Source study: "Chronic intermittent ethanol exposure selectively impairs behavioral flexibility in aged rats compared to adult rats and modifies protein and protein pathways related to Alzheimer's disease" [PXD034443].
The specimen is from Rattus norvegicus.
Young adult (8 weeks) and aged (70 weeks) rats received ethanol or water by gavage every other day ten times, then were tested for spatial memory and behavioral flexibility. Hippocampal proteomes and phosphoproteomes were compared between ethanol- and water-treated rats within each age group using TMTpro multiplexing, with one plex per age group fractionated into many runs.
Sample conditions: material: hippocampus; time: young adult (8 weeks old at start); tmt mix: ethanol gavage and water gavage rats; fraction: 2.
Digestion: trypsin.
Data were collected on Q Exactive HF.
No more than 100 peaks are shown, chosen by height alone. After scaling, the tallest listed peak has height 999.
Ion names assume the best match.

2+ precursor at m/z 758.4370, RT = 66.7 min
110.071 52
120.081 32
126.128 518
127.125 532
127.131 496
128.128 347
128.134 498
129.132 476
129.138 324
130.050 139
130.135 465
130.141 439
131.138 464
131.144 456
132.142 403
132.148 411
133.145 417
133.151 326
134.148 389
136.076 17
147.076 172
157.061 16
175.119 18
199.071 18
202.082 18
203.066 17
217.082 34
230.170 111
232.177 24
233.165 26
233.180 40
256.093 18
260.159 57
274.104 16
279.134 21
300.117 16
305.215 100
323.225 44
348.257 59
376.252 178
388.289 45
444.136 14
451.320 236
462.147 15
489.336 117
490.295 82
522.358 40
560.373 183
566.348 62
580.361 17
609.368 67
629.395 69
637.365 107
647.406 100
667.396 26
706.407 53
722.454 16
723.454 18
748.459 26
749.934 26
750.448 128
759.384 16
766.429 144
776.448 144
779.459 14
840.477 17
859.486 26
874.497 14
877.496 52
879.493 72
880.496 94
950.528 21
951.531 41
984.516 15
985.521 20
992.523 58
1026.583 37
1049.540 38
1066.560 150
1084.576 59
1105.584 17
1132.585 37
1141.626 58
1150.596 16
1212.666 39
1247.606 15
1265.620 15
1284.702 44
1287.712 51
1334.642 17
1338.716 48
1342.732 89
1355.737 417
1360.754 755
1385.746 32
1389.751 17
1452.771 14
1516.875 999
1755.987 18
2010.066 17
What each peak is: 120.081 is immonium F, 126.128 is tag reporter, 127.125 is tag reporter, 127.131 is tag reporter, 128.128 is tag reporter, 128.134 is tag reporter, 129.132 is tag reporter, 129.138 is tag reporter, 130.135 is tag reporter, 130.141 is tag reporter, 131.138 is tag reporter, 131.144 is tag reporter, 132.142 is tag reporter, 132.148 is tag reporter, 133.145 is tag reporter, 133.151 is tag reporter, 134.148 is tag reporter, 305.215 is whole tag, 348.257 is a1, 376.252 is b1, 451.320 is y1, 490.295 is b2, 566.348 is y2, 609.368 is a3, 637.365 is b3, 722.454 is a4, 750.448 is b4, 766.429 is y4, 879.493 is b5, 950.528 is b6, 1026.583 is y6
Peptide candidates: {"(tmtpro)-ANFIEADK(tmtpro)": "firm"}
Mods: a TMTpro tag on the N-terminus and a TMTpro tag on K8
Calculated monoisotopic mass: 1514.8590 Da
Error: +0.3 ppm
Share of listed intensity explained: 62%
Bonds covered: 7 of 7
From protein: Brefeldin A-inhibited guanine nucleotide-exchange protein 2 (Arfgef2, Q7TSU1)
Neutral mass: 1514.859 Da